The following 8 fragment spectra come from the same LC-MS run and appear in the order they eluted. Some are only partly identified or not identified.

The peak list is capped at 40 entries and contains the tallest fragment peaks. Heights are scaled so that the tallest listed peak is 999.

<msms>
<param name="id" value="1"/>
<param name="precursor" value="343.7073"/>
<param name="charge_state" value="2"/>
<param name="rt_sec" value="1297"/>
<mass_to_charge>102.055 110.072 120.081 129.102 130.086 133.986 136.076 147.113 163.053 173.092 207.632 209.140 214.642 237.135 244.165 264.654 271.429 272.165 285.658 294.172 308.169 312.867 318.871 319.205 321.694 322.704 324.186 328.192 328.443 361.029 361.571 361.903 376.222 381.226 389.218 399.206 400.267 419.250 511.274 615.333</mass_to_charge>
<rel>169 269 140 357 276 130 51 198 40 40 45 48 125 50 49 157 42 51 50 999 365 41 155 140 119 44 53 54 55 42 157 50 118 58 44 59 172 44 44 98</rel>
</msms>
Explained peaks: no assignments
Plausible peptides: no confident match

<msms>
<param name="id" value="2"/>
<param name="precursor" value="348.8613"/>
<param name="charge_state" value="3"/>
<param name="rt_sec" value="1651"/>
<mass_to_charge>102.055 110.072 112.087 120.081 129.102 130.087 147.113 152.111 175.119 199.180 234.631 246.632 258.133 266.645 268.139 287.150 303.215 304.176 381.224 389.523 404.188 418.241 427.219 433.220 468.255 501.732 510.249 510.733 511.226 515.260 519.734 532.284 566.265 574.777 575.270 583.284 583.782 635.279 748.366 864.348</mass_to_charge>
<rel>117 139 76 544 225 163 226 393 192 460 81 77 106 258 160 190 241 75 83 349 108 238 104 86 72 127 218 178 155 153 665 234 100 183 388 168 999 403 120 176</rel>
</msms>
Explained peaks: y1 +R at 175.119 | y2 +K at 303.215 | y2(2+) at 152.111 | y3 +D at 418.241 | b4 at 427.219 | immonium R-17 at 112.087
Plausible peptides:
- ITDPTVDKR (less likely)

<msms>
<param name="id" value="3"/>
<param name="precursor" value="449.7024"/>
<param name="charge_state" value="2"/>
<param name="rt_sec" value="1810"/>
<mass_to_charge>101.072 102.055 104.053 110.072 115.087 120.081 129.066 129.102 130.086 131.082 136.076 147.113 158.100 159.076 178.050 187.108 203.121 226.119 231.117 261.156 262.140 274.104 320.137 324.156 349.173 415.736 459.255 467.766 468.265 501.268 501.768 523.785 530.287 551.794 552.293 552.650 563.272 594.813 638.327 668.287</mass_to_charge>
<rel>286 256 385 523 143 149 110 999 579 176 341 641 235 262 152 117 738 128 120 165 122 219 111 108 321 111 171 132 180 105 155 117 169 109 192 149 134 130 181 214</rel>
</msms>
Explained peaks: no assignments
Plausible peptides: none found

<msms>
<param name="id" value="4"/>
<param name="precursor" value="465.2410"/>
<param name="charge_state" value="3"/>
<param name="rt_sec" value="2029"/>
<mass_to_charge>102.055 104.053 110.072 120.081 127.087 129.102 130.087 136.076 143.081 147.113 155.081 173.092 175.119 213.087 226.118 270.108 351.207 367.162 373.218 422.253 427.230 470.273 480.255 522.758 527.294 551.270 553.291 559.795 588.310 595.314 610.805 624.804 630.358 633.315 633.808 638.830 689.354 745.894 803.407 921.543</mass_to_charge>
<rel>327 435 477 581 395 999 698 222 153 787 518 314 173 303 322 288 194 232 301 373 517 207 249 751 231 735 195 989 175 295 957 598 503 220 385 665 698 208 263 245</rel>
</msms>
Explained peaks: no assignments
Plausible peptides: unassigned

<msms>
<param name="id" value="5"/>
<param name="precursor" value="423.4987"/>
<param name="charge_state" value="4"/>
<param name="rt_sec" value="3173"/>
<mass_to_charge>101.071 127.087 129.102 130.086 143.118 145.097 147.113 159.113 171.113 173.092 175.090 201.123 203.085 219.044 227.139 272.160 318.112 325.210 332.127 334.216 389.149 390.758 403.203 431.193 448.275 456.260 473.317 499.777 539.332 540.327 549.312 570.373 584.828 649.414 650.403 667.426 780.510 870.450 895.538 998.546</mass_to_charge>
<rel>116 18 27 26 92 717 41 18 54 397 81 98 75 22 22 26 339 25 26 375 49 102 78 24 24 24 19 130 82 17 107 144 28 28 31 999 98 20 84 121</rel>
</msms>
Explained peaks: no assignments
Plausible peptides: none found
Seems to contain ions of: TAVCDIPPRGLK (3+, m/z 423.91): y1 at 147.113 | b2 at 173.092 | b3 at 272.160 | y4 at 473.317 | y5 at 570.373 | y6 at 667.426 | y7 at 780.510 | y8 at 895.538 | y9 at 998.546

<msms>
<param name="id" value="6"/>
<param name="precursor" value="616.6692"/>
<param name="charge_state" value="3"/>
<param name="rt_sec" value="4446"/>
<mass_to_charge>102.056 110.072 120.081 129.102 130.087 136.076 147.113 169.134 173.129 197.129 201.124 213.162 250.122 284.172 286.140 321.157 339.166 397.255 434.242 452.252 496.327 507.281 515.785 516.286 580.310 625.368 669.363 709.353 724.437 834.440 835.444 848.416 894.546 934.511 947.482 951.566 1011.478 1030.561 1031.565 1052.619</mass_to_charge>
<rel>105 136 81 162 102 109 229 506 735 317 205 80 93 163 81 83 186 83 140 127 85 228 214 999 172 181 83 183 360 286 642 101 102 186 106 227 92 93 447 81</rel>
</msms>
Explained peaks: no assignments
Plausible peptides: not identified

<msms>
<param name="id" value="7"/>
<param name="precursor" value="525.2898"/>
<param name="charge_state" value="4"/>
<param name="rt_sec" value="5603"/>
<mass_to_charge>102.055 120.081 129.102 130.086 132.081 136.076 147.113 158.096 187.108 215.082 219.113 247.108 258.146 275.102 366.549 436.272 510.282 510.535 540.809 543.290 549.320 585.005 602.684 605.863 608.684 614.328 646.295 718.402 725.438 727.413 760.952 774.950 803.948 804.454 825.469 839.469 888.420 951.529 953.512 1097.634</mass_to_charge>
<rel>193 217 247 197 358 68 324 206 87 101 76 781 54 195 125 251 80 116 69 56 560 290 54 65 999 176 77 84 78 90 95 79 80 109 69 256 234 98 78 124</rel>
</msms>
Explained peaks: no assignments
Plausible peptides: unidentified

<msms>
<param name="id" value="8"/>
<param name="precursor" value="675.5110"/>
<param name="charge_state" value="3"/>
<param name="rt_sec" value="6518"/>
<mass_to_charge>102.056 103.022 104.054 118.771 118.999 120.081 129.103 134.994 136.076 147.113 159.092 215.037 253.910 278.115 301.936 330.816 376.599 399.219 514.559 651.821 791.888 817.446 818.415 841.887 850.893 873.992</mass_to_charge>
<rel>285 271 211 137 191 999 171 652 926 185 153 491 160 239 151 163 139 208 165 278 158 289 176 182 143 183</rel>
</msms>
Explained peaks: no assignments
Plausible peptides: unidentified

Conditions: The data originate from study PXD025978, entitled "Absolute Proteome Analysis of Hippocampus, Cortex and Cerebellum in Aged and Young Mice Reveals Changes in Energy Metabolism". Sample: Mus musculus. Peptides were produced with trypsin as the protease. Recorded with HCD fragmentation (instrument: Q Exactive HF).